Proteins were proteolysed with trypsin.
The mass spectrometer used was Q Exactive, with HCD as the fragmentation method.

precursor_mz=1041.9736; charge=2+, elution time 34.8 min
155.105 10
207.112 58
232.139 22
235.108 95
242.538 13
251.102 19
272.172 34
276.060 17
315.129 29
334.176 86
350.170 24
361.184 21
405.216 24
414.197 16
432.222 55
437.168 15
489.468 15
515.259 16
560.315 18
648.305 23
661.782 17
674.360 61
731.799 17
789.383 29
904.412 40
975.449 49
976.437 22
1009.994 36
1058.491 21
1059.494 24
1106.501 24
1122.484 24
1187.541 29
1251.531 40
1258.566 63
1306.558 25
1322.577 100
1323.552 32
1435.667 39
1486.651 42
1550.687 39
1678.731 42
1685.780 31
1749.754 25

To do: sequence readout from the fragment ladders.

The uncharged mass of the precursor at m/z 1041.9736 (2+) is 2081.933 Da.

From a start of water plus a proton (19.018), the y ions read from the C-terminal end:
y2 232.139: +213.121 = a mass that would fit G + R, or N + V
y3 361.184: +129.045 = E
y4 432.222: +71.038 = A
y5 560.315: +128.093 = K
y6 674.360: +114.045 = N
y7 789.383: +115.023 = D
y8 904.412: +115.029 = D
y9 975.449: +71.037 = A
y10 1122.484: +147.035 = M(+15.99)
y11 1251.531: +129.047 = E
y12 1322.577: +71.046 = A
y13 1435.667: +113.090 = L/I
y14 1550.687: +115.020 = D
y? 1678.731: +128.044 = a mass that would fit Q, or A + G
y? 1749.754: +71.023 = A
From the last y ion to the whole peptide (MH+): 333.19 = residues not identified by this step

Here is the b series, read from the N-terminus and starting from a proton (1.007):
b2 235.108: +234.101 = a mass that would fit A + Y, or F + S, or H + P
b3 334.176: +99.068 = V
b4 405.216: +71.040 = A
b? 648.305: +243.089 = a mass that would fit D + Q, or E + N, or G + W

That gives [234.101]VA[128.044]DLAEM(+15.99)ADDNKAE[213.121]; these steps do not settle the rest. I and L are not distinguished.

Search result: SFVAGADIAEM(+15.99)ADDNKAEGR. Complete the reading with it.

234.101 Da is SF, whose residues add up to 234.100.
128.044 Da is GA, whose residues add up to 128.059.
213.121 Da is GR, whose residues add up to 213.123.
Total: 2081.932 Da calculated, 2081.933 Da from the precursor.

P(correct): 99%
Fragment annotation: 232.139 = y2; 361.184 = y3; 432.222 = y4; 560.315 = y5; 674.360 = y6; 789.383 = y7; 904.412 = y8; 975.449 = y9; 1122.484 = y10; 1251.531 = y11; 1322.577 = y12; 661.782 = y12++; 1435.667 = y13; 1550.687 = y14; 1678.731 = y16; 1749.754 = y17; 235.108 = b2; 334.176 = b3; 405.216 = b4; 648.305 = b7; 1058.491 = y10-CH4SO; 1258.566 = y12-CH4SO; 1685.780 = y17-CH4SO; 515.259 = b6-H2O; 207.112 = a2; 315.129 = int AGAD; 1059.494 = y10-CH4SO 13C